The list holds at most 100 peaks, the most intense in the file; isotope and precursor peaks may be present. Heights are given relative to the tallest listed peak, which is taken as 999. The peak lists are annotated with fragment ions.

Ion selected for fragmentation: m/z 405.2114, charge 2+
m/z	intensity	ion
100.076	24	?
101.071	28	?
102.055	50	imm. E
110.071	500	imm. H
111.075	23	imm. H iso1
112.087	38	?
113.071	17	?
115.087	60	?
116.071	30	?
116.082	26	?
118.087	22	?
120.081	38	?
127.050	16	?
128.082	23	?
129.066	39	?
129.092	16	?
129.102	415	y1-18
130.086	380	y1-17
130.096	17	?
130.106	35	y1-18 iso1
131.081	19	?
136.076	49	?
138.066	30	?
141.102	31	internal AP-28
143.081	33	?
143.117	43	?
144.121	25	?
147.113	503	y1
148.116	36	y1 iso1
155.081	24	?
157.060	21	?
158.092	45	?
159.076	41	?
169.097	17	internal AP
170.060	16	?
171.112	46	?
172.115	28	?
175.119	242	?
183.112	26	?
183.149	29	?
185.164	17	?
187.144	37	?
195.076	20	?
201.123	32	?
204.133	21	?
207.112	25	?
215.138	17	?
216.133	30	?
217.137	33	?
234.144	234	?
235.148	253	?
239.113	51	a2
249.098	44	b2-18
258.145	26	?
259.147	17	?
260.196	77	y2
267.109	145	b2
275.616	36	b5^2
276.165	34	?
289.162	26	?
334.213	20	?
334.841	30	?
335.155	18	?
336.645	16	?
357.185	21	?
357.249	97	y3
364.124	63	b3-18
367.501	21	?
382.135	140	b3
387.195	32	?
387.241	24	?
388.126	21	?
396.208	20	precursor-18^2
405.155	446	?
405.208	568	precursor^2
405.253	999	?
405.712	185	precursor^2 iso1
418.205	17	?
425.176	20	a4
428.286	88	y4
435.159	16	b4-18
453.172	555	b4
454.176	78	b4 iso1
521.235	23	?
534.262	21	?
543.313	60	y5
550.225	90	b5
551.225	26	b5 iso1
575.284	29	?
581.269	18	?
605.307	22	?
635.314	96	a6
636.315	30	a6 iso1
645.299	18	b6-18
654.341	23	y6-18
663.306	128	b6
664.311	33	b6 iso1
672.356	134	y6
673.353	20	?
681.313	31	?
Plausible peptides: {"HEDAPLK": "99%"}
PTMs: none | Chemical formula: C35H56N10O12 | Mass error: +0.4 ppm | Explained intensity: 56% | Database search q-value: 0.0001 | Protein's organism: Marchantia polymorpha | Observed mass: 808.408 Da | Order taken from the database: none

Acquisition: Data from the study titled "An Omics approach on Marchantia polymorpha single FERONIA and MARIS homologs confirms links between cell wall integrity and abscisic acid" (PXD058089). Sample from Marchantia polymorpha. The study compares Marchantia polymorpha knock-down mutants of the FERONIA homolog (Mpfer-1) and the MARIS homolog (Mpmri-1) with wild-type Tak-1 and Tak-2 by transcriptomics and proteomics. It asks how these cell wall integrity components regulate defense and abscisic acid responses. The sample: run type: fraction series; material: thallus with rhizoids; pooled conditions: Tak-1, Tak-2, Mpfer-1, Mpmri-1; extract: strong cation exchange fractionation; fraction: SCX fraction 5. Digestion was done with trypsin. Peptides were fragmented with HCD and the spectra were recorded on Q Exactive Plus.